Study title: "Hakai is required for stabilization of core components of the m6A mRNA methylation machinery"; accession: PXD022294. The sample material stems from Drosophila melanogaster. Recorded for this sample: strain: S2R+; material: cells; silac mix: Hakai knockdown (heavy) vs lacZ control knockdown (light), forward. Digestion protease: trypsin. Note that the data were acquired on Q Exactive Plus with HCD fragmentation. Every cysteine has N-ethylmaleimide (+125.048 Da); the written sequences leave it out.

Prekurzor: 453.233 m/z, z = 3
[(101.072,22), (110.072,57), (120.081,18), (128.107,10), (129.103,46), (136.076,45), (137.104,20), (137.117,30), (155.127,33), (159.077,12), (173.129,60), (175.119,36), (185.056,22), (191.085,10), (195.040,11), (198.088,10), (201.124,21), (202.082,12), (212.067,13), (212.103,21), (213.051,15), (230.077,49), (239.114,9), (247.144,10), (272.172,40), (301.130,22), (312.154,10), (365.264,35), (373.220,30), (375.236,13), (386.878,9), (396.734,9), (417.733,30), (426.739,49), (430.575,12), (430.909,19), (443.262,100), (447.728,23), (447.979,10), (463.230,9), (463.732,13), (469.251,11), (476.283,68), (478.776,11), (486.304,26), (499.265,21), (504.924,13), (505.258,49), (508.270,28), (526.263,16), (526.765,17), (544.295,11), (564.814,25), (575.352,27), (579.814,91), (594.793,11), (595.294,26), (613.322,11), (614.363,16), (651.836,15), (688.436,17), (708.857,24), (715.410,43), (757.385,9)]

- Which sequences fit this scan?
  1. DNLYHTQLTPR, 99%

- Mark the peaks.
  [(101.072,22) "imm(Q)", (110.072,57) "imm(H)", (120.081,18) "?", (128.107,10) "?", (129.103,46) "?", (136.076,45) "imm(Y)", (137.104,20) "?", (137.117,30) "?", (155.127,33) "?", (159.077,12) "?", (173.129,60) "?", (175.119,36) "y1", (185.056,22) "?", (191.085,10) "?", (195.040,11) "?", (198.088,10) "?", (201.124,21) "?", (202.082,12) "a2", (212.067,13) "b2-H2O", (212.103,21) "?", (213.051,15) "b2-NH3", (230.077,49) "b2", (239.114,9) "?", (247.144,10) "?", (272.172,40) "y2", (301.130,22) "?", (312.154,10) "?", (365.264,35) "?", (373.220,30) "y3", (375.236,13) "?", (386.878,9) "?", (396.734,9) "?", (417.733,30) "y7-H2O++", (426.739,49) "y7++", (430.575,12) "?", (430.909,19) "?", (443.262,100) "?", (447.728,23) "?", (447.979,10) "?", (463.230,9) "?", (463.732,13) "?", (469.251,11) "?", (476.283,68) "?", (478.776,11) "?", (486.304,26) "y4", (499.265,21) "y8-H2O++", (504.924,13) "?", (505.258,49) "?", (508.270,28) "y8++", (526.263,16) "?", (526.765,17) "?", (544.295,11) "?", (564.814,25) "y9++", (575.352,27) "?", (579.814,91) "?", (594.793,11) "?", (595.294,26) "?", (613.322,11) "y10-NH3++", (614.363,16) "y5", (651.836,15) "?", (688.436,17) "?", (708.857,24) "?", (715.410,43) "y6", (757.385,9) "?"]

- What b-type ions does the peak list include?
  b2.

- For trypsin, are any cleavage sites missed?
  No, none.